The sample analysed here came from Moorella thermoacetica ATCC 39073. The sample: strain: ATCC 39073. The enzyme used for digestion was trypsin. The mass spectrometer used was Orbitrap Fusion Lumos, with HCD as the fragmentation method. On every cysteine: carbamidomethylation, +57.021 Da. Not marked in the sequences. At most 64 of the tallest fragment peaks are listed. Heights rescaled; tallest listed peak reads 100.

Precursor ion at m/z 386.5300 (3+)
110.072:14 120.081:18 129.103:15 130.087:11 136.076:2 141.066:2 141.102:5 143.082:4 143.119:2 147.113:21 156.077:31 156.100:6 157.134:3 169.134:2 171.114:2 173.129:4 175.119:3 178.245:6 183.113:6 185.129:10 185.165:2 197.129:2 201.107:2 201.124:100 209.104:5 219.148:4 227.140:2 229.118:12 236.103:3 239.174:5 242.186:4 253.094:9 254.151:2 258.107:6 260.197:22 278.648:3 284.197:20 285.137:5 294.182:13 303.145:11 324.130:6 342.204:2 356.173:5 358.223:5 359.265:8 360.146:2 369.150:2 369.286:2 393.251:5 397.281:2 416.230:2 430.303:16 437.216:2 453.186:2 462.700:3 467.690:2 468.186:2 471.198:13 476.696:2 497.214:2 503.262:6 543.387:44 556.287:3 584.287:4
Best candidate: FAHDLASLFH
How sure: firm, 99%
Other possibilities: nothing close
Mass error: +1.4 ppm | Explained intensity: 24% | Bonds covered: 7 of 9 | Species: Moorella thermoacetica | Specificity: one end was not made by the enzyme
Fragment ions: 156.077 [y(1)], 303.145 [y(2)], 416.230 [y(3)], 503.262 [y(4)], 356.173 [b(3)], 471.198 [b(4)], 236.103 [b(4)++], 584.287 [b(5)], 285.137 [y(2)-H2O], 556.287 [y(5)-H2O], 278.648 [y(5)-H2O++], 453.186 [b(4)-H2O], 324.130 [internal AHD], 437.216 [internal AHDL], 110.072 [Imm-H], 120.081 [Imm-F]